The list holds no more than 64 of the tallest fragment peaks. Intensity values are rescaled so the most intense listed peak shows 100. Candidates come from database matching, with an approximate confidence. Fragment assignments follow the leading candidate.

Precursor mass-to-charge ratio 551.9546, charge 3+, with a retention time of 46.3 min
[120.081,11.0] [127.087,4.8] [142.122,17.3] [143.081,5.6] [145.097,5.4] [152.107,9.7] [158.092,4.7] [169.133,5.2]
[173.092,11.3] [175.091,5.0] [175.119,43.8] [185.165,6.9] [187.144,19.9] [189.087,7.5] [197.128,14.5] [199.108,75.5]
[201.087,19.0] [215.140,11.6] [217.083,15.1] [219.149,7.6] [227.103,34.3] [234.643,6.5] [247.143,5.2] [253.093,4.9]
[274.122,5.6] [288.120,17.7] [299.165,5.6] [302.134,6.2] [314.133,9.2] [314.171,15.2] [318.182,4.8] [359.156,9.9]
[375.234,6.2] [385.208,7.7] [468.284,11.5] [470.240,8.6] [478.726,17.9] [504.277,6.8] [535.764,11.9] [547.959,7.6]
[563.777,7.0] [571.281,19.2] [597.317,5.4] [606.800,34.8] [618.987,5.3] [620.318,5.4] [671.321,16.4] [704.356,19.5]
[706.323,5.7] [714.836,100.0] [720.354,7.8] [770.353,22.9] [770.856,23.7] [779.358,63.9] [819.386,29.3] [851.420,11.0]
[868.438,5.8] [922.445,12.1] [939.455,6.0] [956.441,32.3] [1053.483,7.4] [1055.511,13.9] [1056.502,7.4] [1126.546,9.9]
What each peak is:
175.119,y1
375.234,y3
504.277,y4
704.356,y6
819.386,y7
956.441,y8
478.726,y8^2
1055.511,y9
1126.546,y10
563.777,y10^2
620.318,y11^2
720.354,y13^2
215.140,b2
158.092,y1-NH3
197.128,b2-H2O
187.144,a2
302.134,int. TAE
314.171,int. AEL
385.208,int. AELA
Top hit: LTAELAVHDAEESLR
Confidence in the match: secure, 99%
PTMs: none
Molecular formula: C70H116N20O26
Monoisotopic mass: 1652.8370 Da
Mass error: +3.0 ppm
Share of listed intensity explained: 29%
Cleavages seen: 10 of 14
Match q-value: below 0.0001
Order not fixed by the main ion series: L1-T2, A3-E4, A10-E11, S13-L14

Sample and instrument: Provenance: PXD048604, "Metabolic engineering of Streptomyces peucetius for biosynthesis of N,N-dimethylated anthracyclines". The material is from Streptomyces peucetius subsp. caesius. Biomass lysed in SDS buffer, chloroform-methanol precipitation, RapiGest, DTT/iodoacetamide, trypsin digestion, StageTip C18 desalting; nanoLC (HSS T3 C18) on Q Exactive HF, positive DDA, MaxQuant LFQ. Protease used: trypsin. The fragmentation method was HCD, and the measurements were made on Q Exactive HF.